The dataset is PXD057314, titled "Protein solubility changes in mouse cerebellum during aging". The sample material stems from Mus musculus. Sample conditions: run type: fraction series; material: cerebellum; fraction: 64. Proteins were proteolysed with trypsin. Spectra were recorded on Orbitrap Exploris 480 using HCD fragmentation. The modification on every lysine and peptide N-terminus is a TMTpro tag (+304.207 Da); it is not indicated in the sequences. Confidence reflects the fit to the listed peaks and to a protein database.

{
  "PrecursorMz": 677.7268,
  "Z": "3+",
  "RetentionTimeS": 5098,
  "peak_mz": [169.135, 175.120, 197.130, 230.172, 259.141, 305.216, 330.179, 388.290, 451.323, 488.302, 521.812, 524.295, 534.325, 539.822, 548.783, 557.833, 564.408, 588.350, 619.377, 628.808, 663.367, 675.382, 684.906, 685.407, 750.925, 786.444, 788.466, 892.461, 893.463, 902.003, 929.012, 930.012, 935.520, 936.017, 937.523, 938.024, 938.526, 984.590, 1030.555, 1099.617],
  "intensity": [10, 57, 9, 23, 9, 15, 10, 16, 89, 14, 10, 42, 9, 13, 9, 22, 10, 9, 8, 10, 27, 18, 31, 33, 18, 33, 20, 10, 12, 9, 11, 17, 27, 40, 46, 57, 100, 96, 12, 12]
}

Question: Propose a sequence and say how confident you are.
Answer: TQELRDPVLSGAIATR
Confidence: firm

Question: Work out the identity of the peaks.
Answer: {"y10": 984.590, "y1": 175.120, "b6++": 524.295, "y13++ M+1": 685.407, "b12++": 786.444, "y13++": 684.906, "b3": 663.367, "y8": 788.466, "y7": 675.382, "b11++": 750.925, "tag ion": 305.216, "b6-NH3": 1030.555, "y11": 1099.617, "y3-NH3": 330.179, "int PV-CO": 169.135, "int PV": 197.130, "b2": 534.325, "y2-NH3": 259.141, "y6": 588.350}

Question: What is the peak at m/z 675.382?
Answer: What appears at m/z 675.382 is y7, namely the last 7 residues (SGAIATR), charge 1+.

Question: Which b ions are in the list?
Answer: b2, b3, b6, b11 and b12.

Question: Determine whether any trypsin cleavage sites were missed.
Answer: Uncut after R5; total 1.